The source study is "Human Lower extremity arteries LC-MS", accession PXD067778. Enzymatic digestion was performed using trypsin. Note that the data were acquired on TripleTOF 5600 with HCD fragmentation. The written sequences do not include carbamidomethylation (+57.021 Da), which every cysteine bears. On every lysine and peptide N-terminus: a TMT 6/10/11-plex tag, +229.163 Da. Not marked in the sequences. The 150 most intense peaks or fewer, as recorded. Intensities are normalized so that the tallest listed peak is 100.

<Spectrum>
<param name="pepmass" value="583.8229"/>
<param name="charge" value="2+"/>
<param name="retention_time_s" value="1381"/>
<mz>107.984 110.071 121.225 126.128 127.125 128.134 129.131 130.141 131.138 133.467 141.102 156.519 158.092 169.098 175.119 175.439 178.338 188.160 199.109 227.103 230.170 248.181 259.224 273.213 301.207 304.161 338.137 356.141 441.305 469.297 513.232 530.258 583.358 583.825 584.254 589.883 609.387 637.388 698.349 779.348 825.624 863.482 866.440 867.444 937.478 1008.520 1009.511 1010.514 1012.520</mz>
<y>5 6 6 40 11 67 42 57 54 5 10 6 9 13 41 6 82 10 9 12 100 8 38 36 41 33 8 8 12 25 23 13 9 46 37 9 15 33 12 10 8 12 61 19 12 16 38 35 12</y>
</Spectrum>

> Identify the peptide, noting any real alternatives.
APAPAPEER - 99%

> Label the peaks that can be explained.
126.128 reporter, 127.125 reporter, 128.134 reporter, 129.131 reporter, 130.141 reporter, 131.138 reporter, 141.102 int. PA-CO, 158.092 y1-NH3, 169.098 int. PA, 175.119 y1, 199.109 int. PE-CO, 227.103 int. PE, 230.170 cleaved tag, 273.213 a1, 301.207 b1, 304.161 y2, 441.305 a3, 469.297 b3, 513.232 y4-NH3, 530.258 y4, 583.825 precursor^2, 637.388 b5, 698.349 y6, 863.482 b7, 866.440 y8, 867.444 y8 M+1

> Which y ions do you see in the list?
y1, y2, y4, y6 and y8.

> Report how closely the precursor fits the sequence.
Taking 583.8220 as the calculated m/z, the error equals +1.6 ppm.

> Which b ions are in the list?
b1, b3, b5 and b7.